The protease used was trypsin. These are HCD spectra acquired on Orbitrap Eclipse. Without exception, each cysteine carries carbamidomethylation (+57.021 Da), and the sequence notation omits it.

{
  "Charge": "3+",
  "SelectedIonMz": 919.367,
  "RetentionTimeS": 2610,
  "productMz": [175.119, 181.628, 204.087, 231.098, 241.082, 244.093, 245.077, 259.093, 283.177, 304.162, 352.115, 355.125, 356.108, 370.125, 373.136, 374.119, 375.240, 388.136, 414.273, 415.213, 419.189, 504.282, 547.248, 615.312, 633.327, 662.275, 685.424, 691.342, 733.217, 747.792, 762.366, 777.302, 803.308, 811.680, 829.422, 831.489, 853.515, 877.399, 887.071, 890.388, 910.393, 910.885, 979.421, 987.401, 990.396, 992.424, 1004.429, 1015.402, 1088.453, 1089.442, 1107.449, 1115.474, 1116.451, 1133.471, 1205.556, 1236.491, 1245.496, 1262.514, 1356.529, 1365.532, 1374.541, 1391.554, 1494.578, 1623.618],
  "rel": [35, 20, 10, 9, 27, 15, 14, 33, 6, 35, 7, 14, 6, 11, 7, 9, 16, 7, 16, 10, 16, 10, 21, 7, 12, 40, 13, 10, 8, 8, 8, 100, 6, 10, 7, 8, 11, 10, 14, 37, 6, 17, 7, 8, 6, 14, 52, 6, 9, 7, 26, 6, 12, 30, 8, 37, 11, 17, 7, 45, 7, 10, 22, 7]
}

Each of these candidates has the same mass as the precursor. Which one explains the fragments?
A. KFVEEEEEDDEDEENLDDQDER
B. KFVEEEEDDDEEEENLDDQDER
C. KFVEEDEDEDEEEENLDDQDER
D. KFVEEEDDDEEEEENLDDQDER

Choice D, KFVEEEDDDEEEEENLDDQDER.

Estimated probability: 99%
Matched peaks: y1 = 175.119, internal-EE-CO = 231.098, internal-EE-H2O = 241.082, internal-EN = 244.093, internal-ED = 245.077, internal-EE = 259.093, y2 = 304.162, internal-EEN-H2O = 355.125, internal-EED-H2O = 356.108, internal-EEE-H2O = 370.125, internal-EEN = 373.136, internal-EED = 374.119, b3 = 375.240, internal-EEE = 388.136, y3 = 419.189, b4 = 504.282, y4 = 547.248, b5-H2O = 615.312, b5 = 633.327, y5 = 662.275, b12++ = 747.792, b6 = 762.366, y6 = 777.302, b13-H2O++ = 803.308, b7 = 877.399, y7 = 890.388, y8-NH3 = 987.401, b16++ = 990.396, b8 = 992.424, y8 = 1004.429, b9-H2O = 1089.442, b9 = 1107.449, y9-NH3 = 1116.451, y9 = 1133.471, b10 = 1236.491, y10-NH3 = 1245.496, y10 = 1262.514, b11 = 1365.532, y11-NH3 = 1374.541, y11 = 1391.554, b12 = 1494.578, b13 = 1623.618